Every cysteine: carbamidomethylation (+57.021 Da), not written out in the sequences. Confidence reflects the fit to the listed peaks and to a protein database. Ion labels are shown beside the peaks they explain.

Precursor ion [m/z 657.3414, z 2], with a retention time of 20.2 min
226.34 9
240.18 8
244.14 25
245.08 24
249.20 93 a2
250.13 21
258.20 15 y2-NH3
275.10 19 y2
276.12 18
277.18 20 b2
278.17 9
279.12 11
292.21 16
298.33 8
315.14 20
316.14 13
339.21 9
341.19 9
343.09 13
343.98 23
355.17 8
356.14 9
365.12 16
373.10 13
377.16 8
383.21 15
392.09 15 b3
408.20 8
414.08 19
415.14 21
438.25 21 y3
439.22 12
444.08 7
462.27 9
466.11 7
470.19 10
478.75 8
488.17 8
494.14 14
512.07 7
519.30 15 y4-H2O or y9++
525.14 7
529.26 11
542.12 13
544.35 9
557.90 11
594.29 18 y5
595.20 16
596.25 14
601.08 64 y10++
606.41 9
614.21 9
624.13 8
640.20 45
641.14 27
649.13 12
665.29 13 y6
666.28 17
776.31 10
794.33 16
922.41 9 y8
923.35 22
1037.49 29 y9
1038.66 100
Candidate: IYDEQAGVYKK
Match probability: 99%
PTMs: none
Elemental formula: C60H92N14O19
Calculated mass: 1312.6663 Da
Share of listed intensity explained: 29%
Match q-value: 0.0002
Organism: Bacillus subtilis
Precursor neutral mass: 1312.668 Da

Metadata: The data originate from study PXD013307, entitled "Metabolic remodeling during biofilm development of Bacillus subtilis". Origin (species): Bacillus subtilis subsp. subtilis NCIB 3610 = ATCC 6051 = DSM 10. Sample conditions: strain: NCIB 3610; material: pellicle biofilm cells; time: 32 h. The digestion used trypsin. Acquired with HCD fragmentation. Low-resolution MS/MS; allow 0.5 m/z on fragment masses.